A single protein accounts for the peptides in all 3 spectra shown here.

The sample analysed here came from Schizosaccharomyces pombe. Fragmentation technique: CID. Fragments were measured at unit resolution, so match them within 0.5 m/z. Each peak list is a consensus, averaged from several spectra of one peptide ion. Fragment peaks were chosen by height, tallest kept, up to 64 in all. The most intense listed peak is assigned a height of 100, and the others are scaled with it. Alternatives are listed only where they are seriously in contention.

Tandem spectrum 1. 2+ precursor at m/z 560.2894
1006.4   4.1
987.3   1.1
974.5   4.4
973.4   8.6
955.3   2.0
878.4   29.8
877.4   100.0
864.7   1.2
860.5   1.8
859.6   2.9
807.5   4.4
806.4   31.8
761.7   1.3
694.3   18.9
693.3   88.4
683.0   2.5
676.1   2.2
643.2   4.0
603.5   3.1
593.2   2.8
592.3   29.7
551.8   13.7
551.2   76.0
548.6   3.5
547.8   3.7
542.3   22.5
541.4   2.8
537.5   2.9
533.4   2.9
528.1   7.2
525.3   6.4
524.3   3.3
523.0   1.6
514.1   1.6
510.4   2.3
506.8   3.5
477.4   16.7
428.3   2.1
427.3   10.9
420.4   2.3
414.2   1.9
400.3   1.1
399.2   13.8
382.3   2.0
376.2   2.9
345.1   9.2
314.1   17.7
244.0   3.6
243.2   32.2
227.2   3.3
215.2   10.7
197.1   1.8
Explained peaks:
215.2 → a2
243.2 → b2
314.1 → b3
399.2 → a4
420.4 → y3
427.3 → b4
428.3 → b4 M+1
477.4 → y4
510.4 → b5-H2O
528.1 → b5
551.2 → p-H2O 2+
592.3 → y5
593.2 → y5 M+1
643.2 → b6
693.3 → y6
694.3 → y6 M+1
806.4 → y7
807.5 → y7 M+1
877.4 → y8
878.4 → y8 M+1
955.3 → b9-H2O
973.4 → b9
974.5 → b9 M+1
1006.4 → y9
Ranked matches:
* LEALTDGC[+57.0215]IK	almost certain

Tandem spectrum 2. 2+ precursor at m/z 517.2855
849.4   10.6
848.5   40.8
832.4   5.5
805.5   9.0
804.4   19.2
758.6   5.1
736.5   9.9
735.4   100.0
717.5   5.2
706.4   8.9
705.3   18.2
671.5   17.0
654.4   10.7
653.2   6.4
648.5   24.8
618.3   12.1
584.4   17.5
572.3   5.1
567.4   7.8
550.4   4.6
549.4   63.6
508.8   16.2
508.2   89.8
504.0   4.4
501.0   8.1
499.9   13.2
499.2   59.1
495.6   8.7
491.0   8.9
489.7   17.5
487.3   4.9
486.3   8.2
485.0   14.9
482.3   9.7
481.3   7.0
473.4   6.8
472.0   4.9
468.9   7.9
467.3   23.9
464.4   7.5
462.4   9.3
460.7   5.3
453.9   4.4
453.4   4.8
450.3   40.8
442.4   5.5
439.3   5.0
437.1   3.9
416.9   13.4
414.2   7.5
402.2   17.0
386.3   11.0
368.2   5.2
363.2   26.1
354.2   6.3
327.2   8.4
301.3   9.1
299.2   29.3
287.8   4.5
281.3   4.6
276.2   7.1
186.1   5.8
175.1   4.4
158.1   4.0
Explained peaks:
175.1 → y1
186.1 → b2
276.2 → y2
281.3 → b3-H2O
299.2 → b3
363.2 → y3
368.2 → b4-H2O
386.3 → b4
450.3 → y4
467.3 → b5-H2O
508.2 → p-H2O 2+
549.4 → y5
550.4 → y5 M+1
567.4 → b6-NH3
584.4 → b6
648.5 → y6
654.4 → b7-NH3
671.5 → b7
717.5 → y7-H2O
735.4 → y7
736.5 → y7 M+1
758.6 → b8
848.5 → y8
849.4 → y8 M+1
Ranked matches:
* NALSVVSSTR	almost certain

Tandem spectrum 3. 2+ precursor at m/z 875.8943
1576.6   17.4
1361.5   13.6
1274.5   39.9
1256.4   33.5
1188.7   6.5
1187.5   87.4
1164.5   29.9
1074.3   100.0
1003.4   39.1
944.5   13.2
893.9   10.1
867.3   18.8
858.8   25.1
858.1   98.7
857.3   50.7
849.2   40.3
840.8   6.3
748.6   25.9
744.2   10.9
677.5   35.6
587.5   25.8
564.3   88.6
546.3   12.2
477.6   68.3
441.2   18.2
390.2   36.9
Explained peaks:
390.2 → y3
546.3 → y5-H2O
564.3 → y5
587.5 → b5
677.5 → y6
748.6 → y7
857.3 → b7-H2O
1003.4 → b8
1074.3 → b9
1164.5 → y10
1187.5 → b10
1188.7 → b10 M+1
1256.4 → b11-H2O
1274.5 → b11
1361.5 → b12
1576.6 → b14
Ranked matches:
* Q[-17.0265]FEQAC[+57.0215]QQALSSSQR	almost certain

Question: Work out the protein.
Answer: Cell wall alpha-1,3-glucan synthase ags1 (ags1, Q9USK8).